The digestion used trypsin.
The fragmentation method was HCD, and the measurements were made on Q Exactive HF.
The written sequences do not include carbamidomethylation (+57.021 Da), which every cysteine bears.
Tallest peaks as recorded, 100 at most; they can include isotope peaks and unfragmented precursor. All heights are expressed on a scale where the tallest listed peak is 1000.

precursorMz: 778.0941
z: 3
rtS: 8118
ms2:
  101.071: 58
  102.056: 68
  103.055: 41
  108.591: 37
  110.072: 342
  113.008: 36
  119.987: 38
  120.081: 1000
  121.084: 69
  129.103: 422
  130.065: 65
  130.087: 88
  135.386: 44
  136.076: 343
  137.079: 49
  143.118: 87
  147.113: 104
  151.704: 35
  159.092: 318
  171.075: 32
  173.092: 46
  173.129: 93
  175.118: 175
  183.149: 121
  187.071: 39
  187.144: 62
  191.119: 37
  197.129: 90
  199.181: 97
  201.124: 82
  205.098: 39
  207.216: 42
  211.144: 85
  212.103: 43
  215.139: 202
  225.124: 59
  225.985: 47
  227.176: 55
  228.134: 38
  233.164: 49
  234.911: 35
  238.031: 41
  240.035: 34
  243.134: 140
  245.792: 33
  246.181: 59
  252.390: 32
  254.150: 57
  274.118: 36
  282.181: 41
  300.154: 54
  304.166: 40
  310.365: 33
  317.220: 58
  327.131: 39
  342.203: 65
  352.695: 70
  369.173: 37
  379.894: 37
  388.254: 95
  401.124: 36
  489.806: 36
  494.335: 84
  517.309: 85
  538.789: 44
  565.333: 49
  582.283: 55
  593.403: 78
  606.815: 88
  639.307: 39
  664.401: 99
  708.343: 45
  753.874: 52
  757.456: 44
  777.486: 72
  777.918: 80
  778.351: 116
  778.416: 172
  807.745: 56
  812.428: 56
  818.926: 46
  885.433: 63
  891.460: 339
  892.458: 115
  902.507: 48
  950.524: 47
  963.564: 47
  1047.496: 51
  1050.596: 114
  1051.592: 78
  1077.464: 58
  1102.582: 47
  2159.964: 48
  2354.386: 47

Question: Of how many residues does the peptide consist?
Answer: Length: 22 residues.

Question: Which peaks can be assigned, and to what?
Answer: y1 +K = 147.113; y2 +V = 246.181; y3 +A = 317.220; y4 +A = 388.254; y6 +YI = 664.401; y8 +WL = 963.564; y9 +S = 1050.596; b2 +VP = 197.129; b5 +IAL = 494.335; b6 +V = 593.403; b10 = 950.524; y1-H2O = 129.103; y1-NH3 = 130.087; internal-PIA = 282.181; imm. E = 102.056; imm. F = 120.081; imm. Y = 136.076; imm. W = 159.092; imm. F M+1 = 121.084; imm. Y M+1 = 137.079; y9 M+1 = 1051.592

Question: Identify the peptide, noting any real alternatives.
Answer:
- VPIALVGENGNFASWLYIAAVK [0.99]

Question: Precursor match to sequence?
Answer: The deviation from the calculated m/z of 778.0948 is -1.0 ppm.

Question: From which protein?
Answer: ATP synthase subunit O, mitochondrial (At5g13450, Q96251, Arabidopsis thaliana), residues 49 to 70 (shared; other genes: 1).